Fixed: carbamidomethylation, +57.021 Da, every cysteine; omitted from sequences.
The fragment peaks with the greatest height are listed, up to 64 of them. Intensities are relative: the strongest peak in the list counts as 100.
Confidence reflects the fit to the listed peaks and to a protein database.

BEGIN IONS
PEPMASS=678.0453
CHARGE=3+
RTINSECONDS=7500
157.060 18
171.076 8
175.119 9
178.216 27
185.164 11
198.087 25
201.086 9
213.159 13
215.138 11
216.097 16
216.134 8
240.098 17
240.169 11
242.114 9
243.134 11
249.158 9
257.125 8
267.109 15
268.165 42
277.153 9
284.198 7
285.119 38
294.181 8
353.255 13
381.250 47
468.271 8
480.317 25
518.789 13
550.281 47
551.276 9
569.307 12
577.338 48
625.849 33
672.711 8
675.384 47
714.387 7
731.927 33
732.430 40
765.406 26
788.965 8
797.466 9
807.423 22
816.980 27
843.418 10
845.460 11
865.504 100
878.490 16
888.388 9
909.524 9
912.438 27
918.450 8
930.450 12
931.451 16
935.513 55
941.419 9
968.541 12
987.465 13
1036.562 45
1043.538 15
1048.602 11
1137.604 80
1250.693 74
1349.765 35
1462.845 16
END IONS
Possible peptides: {"GASSPGILVLTTGLSKPFMR": 0.99}
Modified residues: none
Molecular formula: C91H154N24O26S
Precursor error: -2.3 ppm
Matched intensity: 68%
Bond coverage: 13 of 19
From protein: Rho guanine nucleotide exchange factor 7 (ARHGEF7, Q14155)
Organism: Homo sapiens
Assignments:
175.119	y(1)
550.281	y(4)
765.406	y(6)
878.490	y(7)
935.513	y(8)
1036.562	y(9)
518.789	y(9)++
1137.604	y(10)
569.307	y(10)++
1250.693	y(11)
625.849	y(11)++
1349.765	y(12)
675.384	y(12)++
1462.845	y(13)
731.927	y(13)++
816.980	y(15)++
865.504	y(16)++
216.097	b(3)
198.087	b(3)-H2O
285.119	b(4)-H2O
185.164	internal LV-CO
213.159	internal LV
215.138	internal LT
216.134	internal SK
242.114	internal SPG
268.165	internal PGI
284.198	internal GIL
381.250	internal PGIL
480.317	internal PGILV
732.430	y(13)++ isotope
Probably co-isolated: RLEDLSESIVNDFAYMK/3 at m/z 677.33, with b(7) 843.418, y(7) 888.388, b(8) 930.450, y(8) 987.465, b(9) 1043.538

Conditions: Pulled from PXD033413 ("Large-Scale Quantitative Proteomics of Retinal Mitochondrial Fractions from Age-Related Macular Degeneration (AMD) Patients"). The sample derives from Homo sapiens. Recorded for this sample: material: retinal pigment epithelium, organelle-enriched fraction; clinical group: no AMD (Minnesota Grading System stage 1). Cleavage enzyme: trypsin. Which instrument? Orbitrap Fusion Lumos.